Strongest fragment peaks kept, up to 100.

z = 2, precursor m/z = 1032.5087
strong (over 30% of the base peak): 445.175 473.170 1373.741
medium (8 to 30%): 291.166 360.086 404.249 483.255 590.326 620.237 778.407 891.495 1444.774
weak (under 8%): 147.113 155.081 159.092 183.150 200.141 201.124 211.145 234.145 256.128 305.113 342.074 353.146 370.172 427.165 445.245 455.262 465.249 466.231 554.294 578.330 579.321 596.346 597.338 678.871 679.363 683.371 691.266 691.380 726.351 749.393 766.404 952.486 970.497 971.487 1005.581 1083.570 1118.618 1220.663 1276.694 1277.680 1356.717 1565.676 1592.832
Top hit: C(pyrocam)TDIFAPGTNILSTWIGSK
Assignment confidence: 0.70
Precursor neutral mass: 2063.003 Da
Fragment matches: 473.170 b(4); 1373.741 y(13); 445.175 a(4); 620.237 b(5); 778.407 y(7); 291.166 y(3); 891.495 y(8); 483.255 internal PGTNI; 360.086 b(3); 404.249 y(4); 1444.774 y(14); 590.326 y(5); 370.172 internal PGTN; 201.124 internal LS; 1356.717 y(13)-NH3; 342.074 b(3)-H2O; 691.380 y(6); 147.113 y(1); 952.486 y(18)-NH3^2+; 155.081 internal PG; 1118.618 y(10); 234.145 y(2); 256.128 internal PGT; 159.092 imm(W); 1276.694 y(12)

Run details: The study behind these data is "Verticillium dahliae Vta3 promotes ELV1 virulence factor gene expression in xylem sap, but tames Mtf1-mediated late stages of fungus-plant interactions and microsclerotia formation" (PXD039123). The specimen is from Verticillium dahliae JR2. Mycelium grown 5 days in potato dextrose medium; protein extraction, GFP-Trap agarose pull-down, chloroform-methanol extraction, trypsin digest with RapiGest, StageTip cleanup; nanoLC-MS/MS on Q Exactive HF (HCD), MaxQuant/Perseus label-free analysis. Sample details: strain: JR2; material: mycelium; medium: potato dextrose medium; time: 5 days growth; extract: GFP-Trap pull-down eluate. Proteins were subjected to digestion with trypsin. Acquired on Q Exactive HF. Fragment peaks have been charge-reduced to 1+ wherever their charge could be determined.